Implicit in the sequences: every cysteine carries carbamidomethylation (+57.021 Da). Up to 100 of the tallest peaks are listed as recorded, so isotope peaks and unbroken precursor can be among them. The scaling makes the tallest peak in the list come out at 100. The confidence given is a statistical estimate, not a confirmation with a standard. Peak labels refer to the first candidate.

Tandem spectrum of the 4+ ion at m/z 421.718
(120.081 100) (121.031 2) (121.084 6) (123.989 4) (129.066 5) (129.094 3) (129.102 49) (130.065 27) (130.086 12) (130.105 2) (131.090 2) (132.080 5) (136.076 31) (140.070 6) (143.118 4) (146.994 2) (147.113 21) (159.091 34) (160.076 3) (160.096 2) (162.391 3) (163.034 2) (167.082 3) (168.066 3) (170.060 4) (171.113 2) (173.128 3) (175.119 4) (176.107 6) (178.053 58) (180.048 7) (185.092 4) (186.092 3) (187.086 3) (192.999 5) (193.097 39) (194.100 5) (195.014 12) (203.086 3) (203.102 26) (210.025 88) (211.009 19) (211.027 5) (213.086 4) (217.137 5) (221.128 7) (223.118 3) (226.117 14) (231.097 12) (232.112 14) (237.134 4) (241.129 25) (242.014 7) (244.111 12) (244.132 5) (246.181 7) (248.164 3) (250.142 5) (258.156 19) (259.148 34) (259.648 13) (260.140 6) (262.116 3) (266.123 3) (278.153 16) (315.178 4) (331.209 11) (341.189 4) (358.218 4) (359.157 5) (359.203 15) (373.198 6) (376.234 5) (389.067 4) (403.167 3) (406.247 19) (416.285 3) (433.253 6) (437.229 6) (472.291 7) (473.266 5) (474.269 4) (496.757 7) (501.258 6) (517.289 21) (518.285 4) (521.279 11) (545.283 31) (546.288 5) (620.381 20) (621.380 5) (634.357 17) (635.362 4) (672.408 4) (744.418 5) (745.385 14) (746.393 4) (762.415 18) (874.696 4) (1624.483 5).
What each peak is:
mz,ion
147.113,y(1)+ +K
278.153,y(2)+ +M
406.247,y(3)+ +K
521.279,y(4)+ +D
634.357,y(5)+ +L
762.415,y(6)+ +Q
496.757,y(8)++ +TE
258.156,b(2)+ +TR
359.203,b(3)+ +T
545.283,b(4)+ +W
129.102,y(1)-H2O+
130.086,y(1)-NH3+
745.385,y(6)-NH3+
373.198,y(6)-NH3++
437.229,y(7)-H2O++
241.129,b(2)-NH3+
341.189,b(3)-H2O+
331.209,a(3)+
517.289,a(4)+
359.157,internal TEQ
120.081,imm(F)
159.091,imm(W)
121.084,imm(F) iso1
130.105,y(1)-H2O+ iso1
131.090,y(1)-NH3+ iso1
160.096,imm(W) iso1
546.288,b(4)+ iso1
635.362,y(5)+ iso1
746.393,y(6)-NH3+ iso1
Proposed peptides:
#1 TRTWFTEQLDKMK (99%)
Matched intensity: 43%
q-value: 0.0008
Source protein: Apolipoprotein C-I (apoc1, A0A1S3N6L4)
Location: 65-77
Organism: Salmo salar
Precursor neutral mass: 1682.843 Da
Residues the ladder does not order: T1-R2, T6-E7

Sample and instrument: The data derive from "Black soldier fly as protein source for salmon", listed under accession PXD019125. Derived from Salmo salar. Enzymatic digestion was performed using trypsin. Fragmentation by HCD; spectra measured on Q Exactive.